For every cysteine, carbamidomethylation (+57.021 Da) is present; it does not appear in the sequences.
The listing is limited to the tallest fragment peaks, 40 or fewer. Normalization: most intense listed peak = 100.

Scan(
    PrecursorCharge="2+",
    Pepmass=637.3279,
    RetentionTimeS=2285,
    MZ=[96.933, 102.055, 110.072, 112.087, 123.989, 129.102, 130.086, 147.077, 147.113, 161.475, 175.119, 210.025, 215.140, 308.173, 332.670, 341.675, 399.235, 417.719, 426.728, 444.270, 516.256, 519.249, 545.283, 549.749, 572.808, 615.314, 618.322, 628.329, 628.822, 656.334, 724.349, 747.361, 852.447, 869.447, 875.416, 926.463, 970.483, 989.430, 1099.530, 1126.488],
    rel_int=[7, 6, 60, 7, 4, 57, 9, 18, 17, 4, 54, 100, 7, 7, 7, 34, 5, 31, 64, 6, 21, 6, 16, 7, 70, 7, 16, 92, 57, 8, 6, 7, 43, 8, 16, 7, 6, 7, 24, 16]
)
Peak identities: 175.119 = y1 +R; 519.249 = y4 +NTE; 618.322 = y5 +V; 747.361 = y6 +E; 875.416 = y7 +Q; 516.256 = y8(2+) +R; 572.808 = y9(2+) +L; 399.235 = b3 +ELR; 656.334 = b5 +QE; 869.447 = b7 +VN; 970.483 = b8 +T; 1099.530 = b9 +E; 102.055 = a1; 215.140 = a2; 628.329 = parent-18(2+); 628.822 = parent-17(2+); 112.087 = immonium R-17
Hits:
1) ELRQEVNTER, probability 99%
Monoisotopic mass: 1272.6422 Da
Mass error: -0.8 ppm
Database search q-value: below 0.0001
From protein: Aluminum tubes, isoform G (alt, Q960Y8)
Observed mass: 1272.641 Da
Residues the ladder does not order: none

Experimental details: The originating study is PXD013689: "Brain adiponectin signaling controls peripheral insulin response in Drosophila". Species of origin: Drosophila melanogaster. Sample details: material: whole larvae lysate; extract: anti-Myc immunoprecipitation. Digestion of the proteins employed trypsin. The mass spectrometer used for acquisition was Q Exactive.